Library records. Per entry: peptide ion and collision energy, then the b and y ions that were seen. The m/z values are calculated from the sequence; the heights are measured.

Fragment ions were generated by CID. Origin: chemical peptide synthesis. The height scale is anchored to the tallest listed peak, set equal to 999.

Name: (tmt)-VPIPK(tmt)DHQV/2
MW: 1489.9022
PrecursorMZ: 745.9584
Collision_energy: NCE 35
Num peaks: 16
329.239 440 b(1)+
383.204 80 y(3)+
426.291 20 b(2)+
476.774 110 y(6)++
497.347 10 b(5)++
498.231 10 y(4)+
539.375 130 b(3)+
554.860 519 b(6)++
581.843 230 y(8)++
623.390 150 b(7)++
687.419 270 b(8)++
952.541 290 y(6)+
993.686 10 b(5)+
1065.625 10 y(7)+
1108.713 200 b(6)+
1162.678 999 y(8)+

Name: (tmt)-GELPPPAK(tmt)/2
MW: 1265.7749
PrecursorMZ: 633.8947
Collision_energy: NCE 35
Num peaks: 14
287.192 20 b(1)+
321.213 80 y(4)++
369.739 40 y(5)++
376.276 210 y(1)+
416.234 480 b(2)+
447.313 30 y(2)+
529.318 719 b(3)+
544.366 170 y(3)+
626.371 70 b(4)+
641.418 250 y(4)+
738.471 999 y(5)+
851.555 110 y(6)+
891.514 60 b(7)+
980.598 10 y(7)+

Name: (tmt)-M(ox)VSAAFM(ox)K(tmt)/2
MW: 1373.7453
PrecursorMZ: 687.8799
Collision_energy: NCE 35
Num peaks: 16
376.276 849 y(1)+
377.206 879 b(1)+
406.731 10 y(5)++
450.247 40 y(6)++
476.274 519 b(2)+
523.311 330 y(2)+
563.306 340 b(3)+
634.343 569 b(4)+
670.380 799 y(3)+
705.380 400 b(5)+
741.417 500 y(4)+
812.454 400 y(5)+
852.449 280 b(6)+
899.486 999 y(6)+
998.554 739 y(7)+
999.484 589 b(7)+

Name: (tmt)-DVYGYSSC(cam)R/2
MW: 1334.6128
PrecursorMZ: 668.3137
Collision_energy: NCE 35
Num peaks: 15
335.150 70 y(2)+
345.197 999 b(1)+
422.182 70 y(3)+
444.266 559 b(2)+
509.214 180 y(4)+
607.329 569 b(3)+
664.350 60 b(4)+
672.277 10 y(5)+
729.298 529 y(6)+
827.414 679 b(5)+
892.362 889 y(7)+
914.446 440 b(6)+
991.430 899 y(8)+
1001.478 260 b(7)+
1161.508 210 b(8)+

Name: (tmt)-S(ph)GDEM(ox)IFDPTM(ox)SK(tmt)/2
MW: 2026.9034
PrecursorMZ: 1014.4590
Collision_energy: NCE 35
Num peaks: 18
376.276 50 y(1)+
397.169 30 b(1)+
463.308 40 y(2)+
569.217 100 b(3)+
610.343 30 y(3)+
698.260 60 b(4)+
711.391 10 y(4)+
808.444 999 y(5)+
845.295 40 b(5)+
923.471 130 y(6)+
958.379 140 b(6)+
1070.539 90 y(7)+
1105.447 100 b(7)+
1183.623 40 y(8)+
1220.474 679 b(8)+
1330.658 30 y(9)+
1459.701 70 y(10)+
1631.749 40 y(12)+

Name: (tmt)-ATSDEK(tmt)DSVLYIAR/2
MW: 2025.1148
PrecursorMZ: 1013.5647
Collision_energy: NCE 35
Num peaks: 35
301.207 40 b(1)+
359.240 20 y(3)+
402.255 60 b(2)+
489.287 30 b(3)+
522.303 60 y(4)+
603.324 100 b(7)++
604.314 300 b(4)+
635.388 50 y(5)+
646.840 190 b(8)++
647.390 50 y(9)++
696.375 80 b(9)++
711.911 549 y(10)++
733.357 30 b(5)+
734.456 50 y(6)+
752.917 150 b(10)++
769.425 40 y(11)++
821.488 999 y(7)+
834.448 290 b(11)++
863.465 110 y(13)++
890.990 190 b(12)++
926.509 220 b(13)++
936.515 480 y(8)+
1090.615 30 b(6)+
1205.641 689 b(7)+
1292.673 50 b(8)+
1293.773 50 y(9)+
1391.742 50 b(9)+
1422.815 230 y(10)+
1504.826 40 b(10)+
1537.842 40 y(11)+
1624.874 40 y(12)+
1667.889 40 b(11)+
1725.922 50 y(13)+
1780.973 20 b(12)+
1852.010 130 b(13)+

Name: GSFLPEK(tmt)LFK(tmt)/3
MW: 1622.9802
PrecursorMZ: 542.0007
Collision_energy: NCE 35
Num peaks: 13
292.129 60 b(3)+
376.276 190 y(1)+
405.213 130 b(4)+
494.787 180 b(7)++
497.347 30 y(4)++
523.344 250 y(2)+
551.329 140 b(8)++
561.868 20 y(5)++
610.394 999 y(6)++
624.863 160 b(9)++
636.428 90 y(3)+
666.936 20 y(7)++
740.471 10 y(8)++

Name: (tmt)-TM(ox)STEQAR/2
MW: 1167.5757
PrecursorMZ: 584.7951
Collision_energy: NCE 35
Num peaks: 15
175.119 146 y(1)+
246.156 62 y(2)+
302.656 10 y(5)++
331.218 281 b(1)+
374.215 999 y(3)+
478.253 156 b(2)+
503.257 114 y(4)+
565.285 146 b(3)+
604.305 104 y(5)+
666.333 187 b(4)+
691.337 187 y(6)+
795.376 989 b(5)+
838.372 187 y(7)+
923.434 198 b(6)+
994.471 437 b(7)+

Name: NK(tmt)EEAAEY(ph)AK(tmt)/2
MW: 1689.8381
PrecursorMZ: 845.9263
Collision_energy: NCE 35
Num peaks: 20
376.276 430 y(1)+
447.313 140 y(2)+
472.308 529 b(2)+
501.259 20 b(7)++
601.351 330 b(3)+
610.276 90 y(8)++
658.292 60 b(9)++
690.343 380 y(3)+
730.393 549 b(4)+
788.905 999 y(9)++
801.430 709 b(5)+
819.385 110 y(4)+
872.468 250 b(6)+
890.422 410 y(5)+
961.459 519 y(6)+
1001.510 340 b(7)+
1090.502 150 y(7)+
1219.545 130 y(8)+
1244.540 110 b(8)+
1315.577 130 b(9)+